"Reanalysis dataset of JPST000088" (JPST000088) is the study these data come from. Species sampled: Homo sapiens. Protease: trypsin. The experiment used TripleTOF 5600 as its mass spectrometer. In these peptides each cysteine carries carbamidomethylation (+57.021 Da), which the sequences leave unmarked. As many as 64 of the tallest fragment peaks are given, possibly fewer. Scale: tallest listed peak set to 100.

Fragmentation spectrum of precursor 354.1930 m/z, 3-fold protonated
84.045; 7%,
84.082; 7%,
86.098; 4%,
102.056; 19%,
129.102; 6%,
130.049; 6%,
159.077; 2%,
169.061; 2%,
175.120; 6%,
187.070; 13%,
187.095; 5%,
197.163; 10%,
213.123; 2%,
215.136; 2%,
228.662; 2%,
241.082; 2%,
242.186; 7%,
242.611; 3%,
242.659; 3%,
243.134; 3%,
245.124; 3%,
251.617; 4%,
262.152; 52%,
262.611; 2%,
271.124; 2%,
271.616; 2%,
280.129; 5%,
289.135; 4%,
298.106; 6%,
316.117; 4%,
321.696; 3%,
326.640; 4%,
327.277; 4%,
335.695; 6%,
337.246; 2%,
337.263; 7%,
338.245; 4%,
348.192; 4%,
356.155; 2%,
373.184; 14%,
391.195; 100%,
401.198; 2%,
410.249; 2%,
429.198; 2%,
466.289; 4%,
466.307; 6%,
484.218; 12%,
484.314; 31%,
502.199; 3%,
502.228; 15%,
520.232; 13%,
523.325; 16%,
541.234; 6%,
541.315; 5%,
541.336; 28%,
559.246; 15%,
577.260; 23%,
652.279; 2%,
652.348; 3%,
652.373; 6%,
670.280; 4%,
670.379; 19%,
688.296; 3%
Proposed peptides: {"KLLEGEESR": "very strong"}
Mods: none
Mass error: +1.1 ppm
Matched intensity: 84%
Bond coverage: 6 of 8
Observed mass: 1059.557 Da
Stretches of unproven order: K1-L2, L3-E4
Peak identities: 84.05 = immonium E-H2O | 84.08 = immonium K-NH3 | 86.10 = immonium L/I | 102.06 = immonium E | 159.08 = int(EG-CO) | 169.06 = int(EG-H2O) | 175.12 = y1 | 187.07 = int(EG) | 187.10 = y3-H2O²⁺ | 242.19 = b2 | 242.66 = b4²⁺ | 243.13 = int(LE) | 245.12 = y2-NH3 | 251.62 = y4-H2O²⁺ | 262.15 = y2 | 280.13 = y5-H2O²⁺ | 289.14 = y5²⁺ | 298.11 = int(EGE-H2O) | 316.12 = int(EGE) | 327.28 = a3 | 335.70 = b6²⁺ | 337.26 = b3-H2O | 338.25 = b3-NH3 | 348.19 = prec-H2O³⁺ | 373.18 = y3-H2O | 391.20 = y3 | 429.20 = int(LEGE) | 466.31 = b4-H2O | 484.31 = b4 | 502.23 = y4-H2O | 520.23 = y4 | 523.33 = b5-H2O | 541.34 = b5 | 559.25 = y5-H2O | 577.26 = y5 | 652.37 = b6-H2O | 670.38 = b6 | 688.30 = y6-H2O